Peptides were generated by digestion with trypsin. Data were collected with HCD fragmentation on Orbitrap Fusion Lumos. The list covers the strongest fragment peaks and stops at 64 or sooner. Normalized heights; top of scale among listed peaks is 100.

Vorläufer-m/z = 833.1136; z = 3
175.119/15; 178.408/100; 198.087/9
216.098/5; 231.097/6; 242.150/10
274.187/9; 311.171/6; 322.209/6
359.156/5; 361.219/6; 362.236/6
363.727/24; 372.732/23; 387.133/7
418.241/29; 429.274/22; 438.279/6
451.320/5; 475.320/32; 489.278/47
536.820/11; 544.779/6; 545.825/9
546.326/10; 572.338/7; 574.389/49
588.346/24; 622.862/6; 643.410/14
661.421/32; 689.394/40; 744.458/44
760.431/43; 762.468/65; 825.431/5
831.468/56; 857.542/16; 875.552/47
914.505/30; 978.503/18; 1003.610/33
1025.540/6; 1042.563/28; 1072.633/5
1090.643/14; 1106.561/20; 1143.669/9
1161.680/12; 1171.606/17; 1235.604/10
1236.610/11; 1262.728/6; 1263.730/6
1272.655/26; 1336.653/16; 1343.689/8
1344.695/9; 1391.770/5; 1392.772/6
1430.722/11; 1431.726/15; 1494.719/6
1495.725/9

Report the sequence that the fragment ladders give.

A neutral mass of 2496.319 Da follows from the precursor at m/z 833.1136 with charge 3+.

y ions read from the C-terminal end; the starting point is water plus a proton (19.018):
y1 175.119: +156.101 = R
y2 274.187: +99.068 = V
y3 361.219: +87.032 = S
y4 418.241: +57.022 = G
y5 489.278: +71.037 = A
y6 588.346: +99.068 = V
y7 689.394: +101.048 = T
y8 760.431: +71.037 = A
y9 831.468: +71.037 = A
y10 978.503: +147.035 = M(+15.99)
y11 1106.561: +128.058 = Q
y12 1235.604: +129.043 = E
y13 1336.653: +101.049 = T
y15 1494.719: +158.066 = a gap (could be A + S, or G + T, in either order)
Last y -> MH+ (whole peptide): 1002.61 = an unread stretch

b ions: N-terminus first, starting mass one proton (1.007):
b1 362.236: +361.229 = G with the terminal +304.21
b2 475.320: +113.084 = L/I
b3 574.389: +99.069 = V
b4 661.421: +87.032 = S
b5 762.468: +101.047 = T
b6 875.552: +113.084 = L/I
b7 1003.610: +128.058 = Q
b8 1090.643: +87.033 = S
b9 1161.680: +71.037 = A
b10 1262.728: +101.048 = T
b11 1391.770: +129.042 = E

The peptide that matches is [+304.2071]-GLVSTLQSATEQM[+15.9949]AATVAGSVR, with a calculated mass of 2496.318 Da. Caveat: nothing in these steps tells L from I.

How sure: 0.99
Ions assigned: y1 at 175.12 | y2 at 274.19 | y3 at 361.22 | y4 at 418.24 | y5 at 489.28 | y6 at 588.35 | y7 at 689.39 | y8 at 760.43 | y9 at 831.47 | y10 at 978.50 | y11 at 1106.56 | y12 at 1235.60 | y13 at 1336.65 | y15 at 1494.72 | b1 at 362.24 | b2 at 475.32 | b3 at 574.39 | b4 at 661.42 | b5 at 762.47 | b6 at 875.55 | b7 at 1003.61 | b8 at 1090.64 | b9 at 1161.68 | b10 at 1262.73 | b11 at 1391.77 | y10-CH4SO at 914.51 | y11-CH4SO at 1042.56 | y11-H2O^2+ at 544.78 | y12-CH4SO at 1171.61 | y13-CH4SO at 1272.66 | y14-CH4SO at 1343.69 | y15-CH4SO at 1430.72 | b4-H2O at 643.41 | b5-H2O at 744.46 | b6-H2O at 857.54 | b8-H2O at 1072.63 | b9-H2O at 1143.67 | int(QS-H2O) at 198.09 | int(QS) at 216.10 | int(TE) at 231.10 | int(LQ) at 242.15 | int(TEQ) at 359.16 | y12 isotope at 1236.61 | b10 isotope at 1263.73 | y14-CH4SO isotope at 1344.70 | b11 isotope at 1392.77 | y15-CH4SO isotope at 1431.73 | y15 isotope at 1495.73